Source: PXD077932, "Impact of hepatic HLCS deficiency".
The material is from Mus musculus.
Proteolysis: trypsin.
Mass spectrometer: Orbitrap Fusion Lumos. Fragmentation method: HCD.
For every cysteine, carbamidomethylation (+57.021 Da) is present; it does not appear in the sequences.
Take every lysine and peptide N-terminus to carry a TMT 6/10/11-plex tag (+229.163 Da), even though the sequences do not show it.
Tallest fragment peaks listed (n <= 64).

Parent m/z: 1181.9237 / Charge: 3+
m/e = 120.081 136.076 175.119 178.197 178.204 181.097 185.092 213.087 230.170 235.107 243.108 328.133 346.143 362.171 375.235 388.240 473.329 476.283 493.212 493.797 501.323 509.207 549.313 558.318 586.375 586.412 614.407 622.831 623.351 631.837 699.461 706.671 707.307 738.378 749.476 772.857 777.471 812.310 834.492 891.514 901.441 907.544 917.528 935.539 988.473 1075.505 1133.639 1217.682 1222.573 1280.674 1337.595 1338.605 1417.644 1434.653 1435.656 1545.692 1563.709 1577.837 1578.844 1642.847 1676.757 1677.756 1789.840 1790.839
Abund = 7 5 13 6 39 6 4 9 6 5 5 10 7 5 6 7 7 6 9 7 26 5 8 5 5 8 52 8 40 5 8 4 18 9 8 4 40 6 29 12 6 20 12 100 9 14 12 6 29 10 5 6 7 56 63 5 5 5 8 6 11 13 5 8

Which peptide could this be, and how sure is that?
GTLLYGTPTM[+15.9949]FVDILNQPDFSSYDFTSIR (0.99)

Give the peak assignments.
* 120.08 = F immonium
* 136.08 = Y immonium
* 175.12 = y1
* 185.09 = int. PD-CO
* 213.09 = int. PD
* 230.17 = cleaved tag
* 235.11 = int. FS
* 243.11 = int. NQ
* 328.13 = int. PTM[+15.9949]-H2O
* 346.14 = int. PTM[+15.9949]
* 362.17 = int. FVD
* 375.24 = y3
* 388.24 = b2
* 473.33 = a3
* 476.28 = y4
* 493.21 = int. PTM[+15.9949]F
* 501.32 = b3
* 509.21 = int. M[+15.9949]FVD
* 586.41 = a4
* 614.41 = b4
* 623.35 = y5
* 707.31 = int. PTM[+15.9949]FVD
* 738.38 = y6
* 749.48 = a5
* 772.86 = y13-H2O++
* 777.47 = b5
* 834.49 = b6
* 901.44 = y7
* 907.54 = a7
* 917.53 = b7-H2O
* 935.54 = b7
* 988.47 = y8
* 1075.51 = y9
* 1133.64 = b9
* 1222.57 = y10
* 1280.67 = b10
* 1337.60 = y11
* 1338.61 = y11 isotope
* 1434.65 = y12
* 1435.66 = y12 isotope
* 1545.69 = y13-NH3
* 1577.84 = b13-CH4SO
* 1578.84 = b13-CH4SO isotope
* 1676.76 = y14
* 1677.76 = y14 isotope
* 1789.84 = y15
* 1790.84 = y15 isotope

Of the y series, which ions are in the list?
y1, y3, y4, y5, y6, y7, y8, y9, y10, y11, y12, y14 and y15.